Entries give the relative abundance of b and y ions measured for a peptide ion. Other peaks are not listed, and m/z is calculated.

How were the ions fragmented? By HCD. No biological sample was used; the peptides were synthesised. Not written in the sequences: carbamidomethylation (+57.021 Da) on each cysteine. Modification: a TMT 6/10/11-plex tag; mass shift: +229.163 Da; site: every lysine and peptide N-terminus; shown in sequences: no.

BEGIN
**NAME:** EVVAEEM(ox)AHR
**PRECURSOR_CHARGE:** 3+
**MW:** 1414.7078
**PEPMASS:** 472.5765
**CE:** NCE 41
         m/z          int   annotation
      156.59            3         y2^2
      175.12           33           y1
      192.11            2         y3^2
      265.63            1         y4^2
      312.18           13           y2
      359.21           71           b1
      383.21           20           y3
      458.28          100           b2
      530.25            4           y4
      557.35           59           b3
      628.39           29           b4
      659.29            3           y5
      757.43           12           b5
      788.34            2           y6
      859.37            1           y7
      886.47            5           b6
END

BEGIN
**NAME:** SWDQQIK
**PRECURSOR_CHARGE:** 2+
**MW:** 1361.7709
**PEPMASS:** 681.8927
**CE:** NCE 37
         m/z          int   annotation
      317.20           35           b1
      376.28           75           y1
      489.36           34           y2
      503.28           13           b2
      617.42           19           y3
      618.31          100           b3
      745.48           48           y4
      746.37           22           b4
      860.50           18           y5
      874.43           47           b5
      987.51           18           b6
     1046.58           15           y6
END

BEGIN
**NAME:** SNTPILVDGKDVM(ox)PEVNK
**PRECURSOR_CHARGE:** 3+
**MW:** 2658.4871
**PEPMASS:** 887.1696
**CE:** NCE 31
         m/z          int   annotation
      317.20           24           b1
      376.28           29           y1
      431.25           29           b2
      490.32           35           y2
      532.29           71           b3
      589.39           29           y3
      718.43            6           y4
      742.43           41           b5
      795.95           47        y10^2
      799.96          100        b11^2
      815.48           82           y5
      849.50           35        b12^2
      853.46            6        y11^2
      855.51           35           b6
      923.01           12        b13^2
      954.58           18           b7
     1061.59            6           y7
     1064.61           12        y15^2
     1069.61           59           b8
END

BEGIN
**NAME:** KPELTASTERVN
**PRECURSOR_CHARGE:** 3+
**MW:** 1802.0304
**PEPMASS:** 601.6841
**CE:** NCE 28
         m/z          int   annotation
      133.06           24           y1
      294.22          100         b1^2
      388.23           12           y3
      407.27           66         b3^2
      463.81           45         b4^2
      514.33           34         b5^2
      549.85           38         b6^2
      587.43           25           b1
      593.37           19         b7^2
      608.81           24        y11^2
      643.89           12         b8^2
      705.35           21           y6
      708.41           22         b9^2
      776.39           22           y7
      877.44           27           y8
      990.52           20           y9
     1216.62           29          y11
END

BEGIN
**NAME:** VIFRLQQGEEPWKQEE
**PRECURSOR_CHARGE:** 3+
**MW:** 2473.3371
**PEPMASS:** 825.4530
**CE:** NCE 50
         m/z          int   annotation
      148.06            9           y1
      329.24          100           b1
      373.25            5         b4^2
      442.32           75           b2
      493.82            2         b6^2
      557.85            1         b7^2
      586.36            3         b8^2
      589.39           29           b3
      650.88            7         b9^2
      715.40            2        b10^2
      745.49            4           b4
      762.42            7           y4
      858.58            6           b5
      948.50            2           y5
      986.63            3           b6
     1045.55            2           y6
     1073.56            2        y15^2
     1171.71            2           b8
     1300.76            4           b9
END

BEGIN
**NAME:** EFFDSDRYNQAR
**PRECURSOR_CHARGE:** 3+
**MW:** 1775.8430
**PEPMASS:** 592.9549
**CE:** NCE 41
         m/z          int   annotation
      175.12          100           y1
      246.16            8           y2
      359.21           31           b1
      374.21            7           y3
      404.21           29         y6^2
      488.26           20           y4
      505.24           41         y8^2
      506.28           36           b2
      563.77            5         b7^2
      651.32           23           y5
      653.35           11           b3
      702.33            9         b9^2
      709.83            7        y11^2
      768.38           30           b4
      970.44            5           b6
END

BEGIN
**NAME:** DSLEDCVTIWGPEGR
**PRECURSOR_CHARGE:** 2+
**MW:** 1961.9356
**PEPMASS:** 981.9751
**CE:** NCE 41
         m/z          int   annotation
      175.12           50           y1
      232.14           71           y2
      345.20           95           b1
      432.23           65           b2
      458.24           19           y4
      515.26           45           y5
      545.31           45           b3
      674.36           42           b4
      701.34           35           y6
      789.38          100           b5
      814.42           22           y7
      915.47           17           y8
      949.41           59           b6
     1014.54           12           y9
     1048.48           30           b7
     1149.53           20           b8
     1174.57           49          y10
     1289.59           13          y11
     1418.64            9          y12
     1618.75           13          y14
END

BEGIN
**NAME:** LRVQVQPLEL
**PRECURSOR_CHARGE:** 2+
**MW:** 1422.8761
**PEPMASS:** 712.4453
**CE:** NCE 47
         m/z          int   annotation
      132.10           20           y1
      261.14            6           y2
      343.25           22           b1
      374.23            1           y3
      413.28           26         b5^2
      471.28            4           y4
      477.31          100         b6^2
      499.36           25           b2
      525.83           20         b7^2
      598.42           32           b3
      726.48           39           b4
      825.55           31           b5
      953.61           25           b6
END